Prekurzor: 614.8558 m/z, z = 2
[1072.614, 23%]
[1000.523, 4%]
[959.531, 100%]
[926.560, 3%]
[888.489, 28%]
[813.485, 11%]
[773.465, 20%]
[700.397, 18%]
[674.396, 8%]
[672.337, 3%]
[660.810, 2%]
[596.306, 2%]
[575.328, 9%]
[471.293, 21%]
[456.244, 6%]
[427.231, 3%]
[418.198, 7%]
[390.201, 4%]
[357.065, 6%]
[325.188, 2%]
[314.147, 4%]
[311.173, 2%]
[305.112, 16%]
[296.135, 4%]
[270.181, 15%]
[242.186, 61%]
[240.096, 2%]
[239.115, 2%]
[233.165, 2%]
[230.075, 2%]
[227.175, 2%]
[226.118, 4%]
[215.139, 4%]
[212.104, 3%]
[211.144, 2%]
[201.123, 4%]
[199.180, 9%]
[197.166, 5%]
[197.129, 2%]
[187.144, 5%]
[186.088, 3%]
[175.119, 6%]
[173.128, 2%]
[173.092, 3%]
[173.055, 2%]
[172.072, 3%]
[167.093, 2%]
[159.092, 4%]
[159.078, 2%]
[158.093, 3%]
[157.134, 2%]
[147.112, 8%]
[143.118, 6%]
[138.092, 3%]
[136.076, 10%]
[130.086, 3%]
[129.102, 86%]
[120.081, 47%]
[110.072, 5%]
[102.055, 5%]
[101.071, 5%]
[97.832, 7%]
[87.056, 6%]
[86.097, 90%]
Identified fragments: Imm-L/I at 86.097; a1 at 129.102; y1-NH3 at 158.093; Imm-W at 159.092; y1 at 175.119; int TI-CO at 187.144; int TI-H2O at 197.129; int TI at 215.139; a2 at 242.186; b2 at 270.181; b4 at 456.244; y4 at 575.328; y5 at 674.396; y6 at 773.465; y7 at 888.489; y8 at 959.531; y9 at 1072.614
Hits: {"(+57.02)-VLADVVWTIR": "85%"}
Calculated mass: 1227.6976 Da | Error: -0.4 ppm | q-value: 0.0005 | Precursor neutral mass: 1227.697 Da | Residues whose order the peaks leave open: W7-I9

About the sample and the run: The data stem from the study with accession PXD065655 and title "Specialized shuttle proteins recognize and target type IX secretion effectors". The material is from Flavobacterium johnsoniae. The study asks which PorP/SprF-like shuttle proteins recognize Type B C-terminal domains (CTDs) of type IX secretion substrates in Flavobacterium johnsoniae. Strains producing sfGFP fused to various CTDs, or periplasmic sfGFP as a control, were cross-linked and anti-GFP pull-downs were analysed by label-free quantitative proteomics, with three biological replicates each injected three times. Recorded for this sample: strain: CJ1827 (streptomycin-resistant derivative of ATCC 17061); material: cell lysate; medium: Casitone Yeast Extract (CYE); extract: anti-GFP co-immunoprecipitation after DSSO cross-linking. Peptides were produced with trypsin as the protease. The peptides were measured on Q Exactive Plus. Where isotope peaks gave a fragment's charge, it was converted to its singly charged m/z.